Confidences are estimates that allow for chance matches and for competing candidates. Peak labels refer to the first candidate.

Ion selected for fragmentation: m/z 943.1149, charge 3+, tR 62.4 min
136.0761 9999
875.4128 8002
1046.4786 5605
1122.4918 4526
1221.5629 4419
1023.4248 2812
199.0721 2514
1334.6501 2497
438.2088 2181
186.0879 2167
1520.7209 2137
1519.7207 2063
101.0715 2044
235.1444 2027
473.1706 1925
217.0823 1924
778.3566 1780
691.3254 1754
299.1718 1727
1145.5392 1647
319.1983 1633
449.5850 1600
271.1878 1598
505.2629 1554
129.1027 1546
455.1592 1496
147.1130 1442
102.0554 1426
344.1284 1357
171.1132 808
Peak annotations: 147.1130 is y1, 319.1983 is y3, 505.2629 is y5, 691.3254 is y7, 778.3566 is y8, 875.4128 is y9, 438.2088 is y9++, 1046.4786 is y11, 1145.5392 is y12, 344.1284 is b3, 473.1706 is b4, 1023.4248 is b9, 1122.4918 is b10, 1221.5629 is b11, 1334.6501 is b12, 1519.7207 is b14, 129.1027 is y1-H2O, 455.1592 is b4-H2O, 171.1132 is internal LG, 186.0879 is internal GQ, 199.0721 is internal SE-H2O, 217.0823 is internal SE, 299.1718 is internal VQA, 101.0715 is imm. Q, 102.0554 is imm. E, 136.0761 is imm. Y, 1520.7209 is b14 M+1
Call: C[Pyro-carbamidomethyl]ISEVQADHVVLGQYVGNPSGEGEATK
Certainty: 70%
Not ruled out: other, probability 30%

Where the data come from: This one is from Equus caballus. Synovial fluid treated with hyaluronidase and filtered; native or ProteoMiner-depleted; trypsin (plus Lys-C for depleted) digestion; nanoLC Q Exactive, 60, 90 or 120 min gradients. Sample conditions: material: synovial fluid; extract: ProteoMiner depleted. Digestion: trypsin. Instrument of acquisition: Q Exactive.